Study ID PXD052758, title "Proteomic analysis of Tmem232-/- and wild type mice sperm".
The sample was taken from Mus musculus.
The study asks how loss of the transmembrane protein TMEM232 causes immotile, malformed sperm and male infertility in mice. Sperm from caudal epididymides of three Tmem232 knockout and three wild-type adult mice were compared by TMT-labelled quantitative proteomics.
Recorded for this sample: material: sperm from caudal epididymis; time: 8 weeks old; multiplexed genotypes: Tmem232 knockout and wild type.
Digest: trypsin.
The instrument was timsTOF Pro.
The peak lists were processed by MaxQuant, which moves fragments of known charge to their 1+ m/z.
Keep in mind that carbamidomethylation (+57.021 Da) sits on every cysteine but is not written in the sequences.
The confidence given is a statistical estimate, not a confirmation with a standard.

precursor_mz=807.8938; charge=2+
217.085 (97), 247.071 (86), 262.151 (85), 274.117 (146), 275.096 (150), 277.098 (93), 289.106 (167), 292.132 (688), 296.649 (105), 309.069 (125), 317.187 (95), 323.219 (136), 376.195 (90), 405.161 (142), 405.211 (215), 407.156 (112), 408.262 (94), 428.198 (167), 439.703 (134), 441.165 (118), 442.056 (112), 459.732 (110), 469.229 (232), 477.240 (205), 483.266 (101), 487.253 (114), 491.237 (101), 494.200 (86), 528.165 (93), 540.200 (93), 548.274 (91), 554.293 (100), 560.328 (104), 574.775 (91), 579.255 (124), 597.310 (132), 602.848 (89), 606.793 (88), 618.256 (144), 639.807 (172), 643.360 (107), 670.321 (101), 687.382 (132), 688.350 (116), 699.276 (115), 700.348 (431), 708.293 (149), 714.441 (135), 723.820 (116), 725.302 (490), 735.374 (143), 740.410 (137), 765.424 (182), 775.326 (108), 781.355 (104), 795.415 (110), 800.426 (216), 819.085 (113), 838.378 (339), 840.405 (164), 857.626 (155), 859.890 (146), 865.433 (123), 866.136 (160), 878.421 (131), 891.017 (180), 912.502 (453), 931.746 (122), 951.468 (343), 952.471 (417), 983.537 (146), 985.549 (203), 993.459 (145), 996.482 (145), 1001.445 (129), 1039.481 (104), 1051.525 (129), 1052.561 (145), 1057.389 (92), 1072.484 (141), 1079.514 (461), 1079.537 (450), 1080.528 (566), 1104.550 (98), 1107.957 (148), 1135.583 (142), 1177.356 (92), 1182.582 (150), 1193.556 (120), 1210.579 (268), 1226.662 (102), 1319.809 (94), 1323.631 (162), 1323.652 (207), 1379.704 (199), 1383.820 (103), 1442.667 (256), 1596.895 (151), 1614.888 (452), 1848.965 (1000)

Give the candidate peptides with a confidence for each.
DVMQNHLLQMLCL 0.99

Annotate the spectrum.
y2 292.132, b6 725.302, b9 1079.537, b8 951.468, b7 838.378, b10 1210.579, y3 405.211, b11 1323.652, a10 1182.582, b10-NH3 1193.556

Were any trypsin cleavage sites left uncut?
Zero missed sites.

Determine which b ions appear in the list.
b6, b7, b8, b9, b10 and b11.

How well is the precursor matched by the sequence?
m/z (calc) = 807.8937; error = +0.2 ppm.

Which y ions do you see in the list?
y2 and y3.